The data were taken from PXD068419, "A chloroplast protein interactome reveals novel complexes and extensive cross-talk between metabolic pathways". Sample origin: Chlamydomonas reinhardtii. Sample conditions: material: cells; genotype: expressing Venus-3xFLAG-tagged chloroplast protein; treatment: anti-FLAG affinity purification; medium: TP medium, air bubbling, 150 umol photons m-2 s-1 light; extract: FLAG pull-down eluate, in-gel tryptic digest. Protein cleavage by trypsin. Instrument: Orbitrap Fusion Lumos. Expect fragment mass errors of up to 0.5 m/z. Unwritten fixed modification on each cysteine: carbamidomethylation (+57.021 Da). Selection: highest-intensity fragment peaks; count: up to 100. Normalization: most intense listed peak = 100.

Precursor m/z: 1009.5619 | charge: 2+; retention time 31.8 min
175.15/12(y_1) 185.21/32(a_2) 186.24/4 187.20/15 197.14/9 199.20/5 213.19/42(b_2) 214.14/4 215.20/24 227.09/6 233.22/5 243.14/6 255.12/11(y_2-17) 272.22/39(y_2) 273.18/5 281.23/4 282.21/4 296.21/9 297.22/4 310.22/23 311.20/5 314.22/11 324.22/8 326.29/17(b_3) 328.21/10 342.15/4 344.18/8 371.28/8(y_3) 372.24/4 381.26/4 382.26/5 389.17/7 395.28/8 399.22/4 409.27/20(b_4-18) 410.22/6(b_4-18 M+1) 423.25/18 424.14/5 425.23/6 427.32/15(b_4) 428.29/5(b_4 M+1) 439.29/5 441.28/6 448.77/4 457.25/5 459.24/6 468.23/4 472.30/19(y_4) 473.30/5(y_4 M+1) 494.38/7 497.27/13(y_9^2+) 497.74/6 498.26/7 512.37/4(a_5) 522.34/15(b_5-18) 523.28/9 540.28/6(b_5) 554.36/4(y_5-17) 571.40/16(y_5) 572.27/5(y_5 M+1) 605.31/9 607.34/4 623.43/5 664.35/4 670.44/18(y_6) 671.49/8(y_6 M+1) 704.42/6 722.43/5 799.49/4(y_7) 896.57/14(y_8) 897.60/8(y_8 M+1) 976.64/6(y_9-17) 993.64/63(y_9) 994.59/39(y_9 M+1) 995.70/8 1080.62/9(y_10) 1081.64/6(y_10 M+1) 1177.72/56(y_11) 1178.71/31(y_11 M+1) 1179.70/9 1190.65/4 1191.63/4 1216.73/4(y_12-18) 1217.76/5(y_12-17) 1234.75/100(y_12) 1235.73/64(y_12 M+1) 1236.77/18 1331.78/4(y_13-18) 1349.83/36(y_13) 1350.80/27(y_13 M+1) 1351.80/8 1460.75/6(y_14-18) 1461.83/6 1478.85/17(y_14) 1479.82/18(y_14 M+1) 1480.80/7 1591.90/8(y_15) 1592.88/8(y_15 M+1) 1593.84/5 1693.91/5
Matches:
1) VLLTLEDGPSPPEVVTVPR - 0.99
Chemical formula: C91H152N22O29 | Calculated mass: 2017.1096 Da | Mass error: -0.2 ppm | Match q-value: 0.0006 | Protein: glutamate--tRNA ligase (CHLRE_11g467547v5, A8JF35) | Position in protein: 558-576 | Protein's organism: Chlamydomonas reinhardtii | Neutral mass: 2017.109 Da | Residues whose order the peaks leave open: V1-L2